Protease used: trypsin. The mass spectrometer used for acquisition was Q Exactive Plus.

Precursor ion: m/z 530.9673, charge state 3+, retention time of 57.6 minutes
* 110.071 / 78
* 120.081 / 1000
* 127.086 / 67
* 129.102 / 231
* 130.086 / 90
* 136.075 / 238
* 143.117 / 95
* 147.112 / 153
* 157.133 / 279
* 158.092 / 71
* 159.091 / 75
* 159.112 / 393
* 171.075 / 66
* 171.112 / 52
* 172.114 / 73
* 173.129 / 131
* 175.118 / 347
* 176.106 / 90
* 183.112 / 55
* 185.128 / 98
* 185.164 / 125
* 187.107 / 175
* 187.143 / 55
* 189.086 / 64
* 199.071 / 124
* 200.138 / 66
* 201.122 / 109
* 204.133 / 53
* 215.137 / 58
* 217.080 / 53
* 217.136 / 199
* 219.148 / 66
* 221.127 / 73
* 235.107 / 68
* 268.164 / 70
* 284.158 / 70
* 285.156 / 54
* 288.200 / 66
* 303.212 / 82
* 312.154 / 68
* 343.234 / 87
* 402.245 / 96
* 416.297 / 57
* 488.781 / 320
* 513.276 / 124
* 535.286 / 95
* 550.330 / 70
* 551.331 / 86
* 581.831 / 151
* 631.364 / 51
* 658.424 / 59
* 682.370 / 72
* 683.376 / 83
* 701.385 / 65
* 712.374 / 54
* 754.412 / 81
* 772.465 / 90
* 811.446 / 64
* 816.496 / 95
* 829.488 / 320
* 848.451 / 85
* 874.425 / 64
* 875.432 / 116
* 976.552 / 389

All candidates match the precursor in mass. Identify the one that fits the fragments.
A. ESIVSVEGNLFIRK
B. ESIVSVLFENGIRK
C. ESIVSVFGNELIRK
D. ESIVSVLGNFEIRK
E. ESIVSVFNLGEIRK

Answer: C
Match counts for b and y ions: 8 for A, 8 for B, 11 for C, 8 for D and 9 for E.

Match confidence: confident, 99%
Annotation: y1 (147.11), y2 (303.21), y3 (416.30), y5 (658.42), y6 (772.47), y7 (829.49), y8 (976.55), y8^2+ (488.78), y10^2+ (581.83), y11^2+ (631.36), b2 (217.08), y1-18 (129.10), y1-17 (130.09), y3-17^2+ (200.14), b2-18 (199.07), b3-18 (312.15), a2 (189.09), Imm-F (120.08)